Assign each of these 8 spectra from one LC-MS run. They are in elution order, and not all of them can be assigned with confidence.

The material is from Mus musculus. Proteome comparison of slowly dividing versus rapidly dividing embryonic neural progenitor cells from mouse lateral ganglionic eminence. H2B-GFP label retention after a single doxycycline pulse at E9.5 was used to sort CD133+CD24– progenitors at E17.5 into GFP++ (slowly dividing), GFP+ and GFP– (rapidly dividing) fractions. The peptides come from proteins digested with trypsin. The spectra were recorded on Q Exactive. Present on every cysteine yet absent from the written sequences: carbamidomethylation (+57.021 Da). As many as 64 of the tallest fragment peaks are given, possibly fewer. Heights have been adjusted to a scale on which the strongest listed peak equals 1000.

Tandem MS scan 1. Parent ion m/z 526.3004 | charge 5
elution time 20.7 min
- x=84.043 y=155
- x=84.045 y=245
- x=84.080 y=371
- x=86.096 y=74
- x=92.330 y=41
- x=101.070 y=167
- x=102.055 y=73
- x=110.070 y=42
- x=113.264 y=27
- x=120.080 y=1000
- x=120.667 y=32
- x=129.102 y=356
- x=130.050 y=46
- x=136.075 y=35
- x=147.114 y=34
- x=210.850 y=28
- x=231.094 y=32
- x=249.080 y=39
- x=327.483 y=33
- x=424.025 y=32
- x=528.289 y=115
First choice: unidentified

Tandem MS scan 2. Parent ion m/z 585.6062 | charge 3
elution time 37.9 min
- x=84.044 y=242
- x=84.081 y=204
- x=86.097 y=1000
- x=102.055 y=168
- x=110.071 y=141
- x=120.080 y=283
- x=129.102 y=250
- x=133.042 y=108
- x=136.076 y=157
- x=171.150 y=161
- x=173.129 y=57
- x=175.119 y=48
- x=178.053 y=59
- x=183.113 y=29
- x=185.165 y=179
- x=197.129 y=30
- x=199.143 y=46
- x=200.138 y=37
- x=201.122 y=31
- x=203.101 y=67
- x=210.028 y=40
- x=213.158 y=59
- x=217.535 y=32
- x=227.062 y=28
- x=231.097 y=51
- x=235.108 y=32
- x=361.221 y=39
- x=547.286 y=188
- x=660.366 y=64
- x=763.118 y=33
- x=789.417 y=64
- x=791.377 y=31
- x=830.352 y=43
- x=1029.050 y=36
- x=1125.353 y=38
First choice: FSNQETCVEIGESVR 90%
What each peak is:
86.097	immonium L/I
120.080	immonium F
84.044	immonium E-H2O
547.286	y5
102.055	immonium E
133.042	immonium C(cam)
789.417	y7
660.366	y6
231.097	int(ET)
175.119	y1
361.221	y3
235.108	b2

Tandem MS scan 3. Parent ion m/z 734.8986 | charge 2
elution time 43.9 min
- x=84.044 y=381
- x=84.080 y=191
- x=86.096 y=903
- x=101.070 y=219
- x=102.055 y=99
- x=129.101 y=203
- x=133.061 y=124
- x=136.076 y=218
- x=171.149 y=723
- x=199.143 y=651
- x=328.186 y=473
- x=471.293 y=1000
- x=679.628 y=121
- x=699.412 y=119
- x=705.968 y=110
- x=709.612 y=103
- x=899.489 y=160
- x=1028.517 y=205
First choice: VVEIEAEIDPQVK 99%
What each peak is:
471.293	y4
86.096	immonium L/I
171.149	a2
199.143	b2
328.186	b3
84.044	immonium E-H2O
101.070	immonium Q
1028.517	y9
129.101	y1-H2O
84.080	immonium K-NH3
899.489	y8
699.412	y6
102.055	immonium E

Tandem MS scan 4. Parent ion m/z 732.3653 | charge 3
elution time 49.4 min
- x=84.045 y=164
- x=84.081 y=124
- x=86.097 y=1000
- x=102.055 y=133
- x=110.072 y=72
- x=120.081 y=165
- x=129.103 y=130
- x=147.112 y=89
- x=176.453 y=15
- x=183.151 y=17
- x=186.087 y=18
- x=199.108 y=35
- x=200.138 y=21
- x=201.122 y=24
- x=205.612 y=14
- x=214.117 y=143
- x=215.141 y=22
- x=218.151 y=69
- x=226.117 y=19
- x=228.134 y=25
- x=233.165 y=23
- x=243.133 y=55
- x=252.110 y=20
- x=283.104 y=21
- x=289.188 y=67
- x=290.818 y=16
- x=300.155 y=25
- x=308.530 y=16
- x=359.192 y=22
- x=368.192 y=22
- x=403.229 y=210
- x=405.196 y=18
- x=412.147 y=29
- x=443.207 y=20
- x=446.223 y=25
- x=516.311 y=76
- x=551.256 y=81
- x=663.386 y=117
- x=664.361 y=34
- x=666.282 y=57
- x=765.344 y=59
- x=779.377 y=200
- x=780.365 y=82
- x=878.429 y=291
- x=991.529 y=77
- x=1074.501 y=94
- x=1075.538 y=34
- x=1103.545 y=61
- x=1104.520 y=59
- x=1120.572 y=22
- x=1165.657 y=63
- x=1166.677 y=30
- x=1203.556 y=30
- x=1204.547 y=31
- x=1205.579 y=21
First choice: GLKKDSFSQESSPSSPSDLAK 90%
What each peak is:
86.097	immonium L/I
120.081	immonium F
84.045	immonium E-H2O
102.055	immonium E
129.103	y1-H2O
84.081	immonium K-NH3
147.112	y1
991.529	b9
218.151	y2
1103.545	b10-NH3
1075.538	y11
1204.547	y12
300.155	int(DLA)
201.122	y2-NH3
1120.572	b10
359.192	y7²⁺
200.138	y2-H2O

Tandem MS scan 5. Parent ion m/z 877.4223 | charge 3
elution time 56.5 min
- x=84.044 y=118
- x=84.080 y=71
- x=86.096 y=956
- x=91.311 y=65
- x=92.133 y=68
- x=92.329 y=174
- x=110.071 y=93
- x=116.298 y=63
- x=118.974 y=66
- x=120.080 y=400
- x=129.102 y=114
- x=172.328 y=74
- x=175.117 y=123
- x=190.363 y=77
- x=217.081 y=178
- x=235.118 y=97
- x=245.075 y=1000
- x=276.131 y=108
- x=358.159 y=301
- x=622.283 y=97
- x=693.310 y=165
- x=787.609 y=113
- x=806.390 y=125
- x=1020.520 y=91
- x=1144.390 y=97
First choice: DEIFQVQWSPHNETILASSGTDR 90%
What each peak is:
245.075	b2
86.096	immonium L/I
120.080	immonium F
358.159	b3
217.081	a2
693.310	y7
806.390	y8
175.117	y1
84.044	immonium E-H2O
276.131	int(FQ)
235.118	int(PH)
622.283	y6
110.071	immonium H
1020.520	y10

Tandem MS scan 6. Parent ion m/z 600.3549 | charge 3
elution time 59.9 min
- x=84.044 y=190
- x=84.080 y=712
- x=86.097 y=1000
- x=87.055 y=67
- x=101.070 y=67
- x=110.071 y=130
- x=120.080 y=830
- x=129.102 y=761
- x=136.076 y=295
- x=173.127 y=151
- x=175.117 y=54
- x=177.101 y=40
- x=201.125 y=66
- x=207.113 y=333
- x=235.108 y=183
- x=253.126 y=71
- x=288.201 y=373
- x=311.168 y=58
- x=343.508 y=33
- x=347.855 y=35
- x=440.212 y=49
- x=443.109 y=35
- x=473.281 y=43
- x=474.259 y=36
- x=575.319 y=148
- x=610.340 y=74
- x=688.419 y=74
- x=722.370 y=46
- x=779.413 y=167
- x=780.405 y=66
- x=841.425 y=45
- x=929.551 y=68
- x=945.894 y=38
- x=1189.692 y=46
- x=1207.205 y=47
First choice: RLAYAIIQFLHGQLR 99%
What each peak is:
86.097	immonium L/I
120.080	immonium F
288.201	y2
207.113	int(AY-CO)
136.076	immonium Y
84.044	immonium Q-NH3
235.108	int(AY)
575.319	b5
110.071	immonium H
688.419	b6
610.340	y5
929.551	b8
101.070	immonium Q
175.117	y1
1189.692	b10
473.281	y4

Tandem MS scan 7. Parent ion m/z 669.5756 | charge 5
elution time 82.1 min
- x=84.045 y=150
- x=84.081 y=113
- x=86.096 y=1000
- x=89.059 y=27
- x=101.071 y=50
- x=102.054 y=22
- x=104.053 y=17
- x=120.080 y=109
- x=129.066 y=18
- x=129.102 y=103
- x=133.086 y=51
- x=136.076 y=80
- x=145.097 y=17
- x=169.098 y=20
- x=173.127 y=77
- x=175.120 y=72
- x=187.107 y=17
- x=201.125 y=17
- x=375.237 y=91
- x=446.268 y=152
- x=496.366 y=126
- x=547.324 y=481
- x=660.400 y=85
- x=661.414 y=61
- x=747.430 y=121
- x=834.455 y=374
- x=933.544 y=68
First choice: RNLDIERPTYTNLNRLISQIVSSITASLR 90%
What each peak is:
86.096	immonium L/I
547.324	y5
834.455	y8
446.268	y4
84.045	immonium E-H2O
747.430	y7
375.237	y3
660.400	y6
136.076	immonium Y
173.127	int(IS-CO)
175.120	y1
933.544	y9
101.071	immonium Q
102.054	immonium E
169.098	int(VS-H2O)
201.125	int(IS)
187.107	int(VS)

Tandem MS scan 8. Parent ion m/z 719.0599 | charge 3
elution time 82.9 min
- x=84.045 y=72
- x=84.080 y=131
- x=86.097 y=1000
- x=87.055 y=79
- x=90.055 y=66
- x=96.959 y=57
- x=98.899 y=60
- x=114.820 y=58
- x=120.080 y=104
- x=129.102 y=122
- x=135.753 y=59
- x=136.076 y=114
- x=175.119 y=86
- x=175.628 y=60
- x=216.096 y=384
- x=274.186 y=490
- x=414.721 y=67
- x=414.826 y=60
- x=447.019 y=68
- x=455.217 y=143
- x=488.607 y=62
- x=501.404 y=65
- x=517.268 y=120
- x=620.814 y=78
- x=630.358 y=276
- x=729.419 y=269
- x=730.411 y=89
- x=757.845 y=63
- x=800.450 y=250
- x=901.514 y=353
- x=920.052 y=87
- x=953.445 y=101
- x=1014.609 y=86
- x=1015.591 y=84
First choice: NTTPDELLSAVLTAVLQDVR 90%
What each peak is:
86.097	immonium L/I
274.186	y2
216.096	b2
901.514	y8
630.358	y5
729.419	y6
800.450	y7
517.268	y4
953.445	b9-H2O
175.119	y1
1014.609	y9
87.055	a1
84.045	immonium E-H2O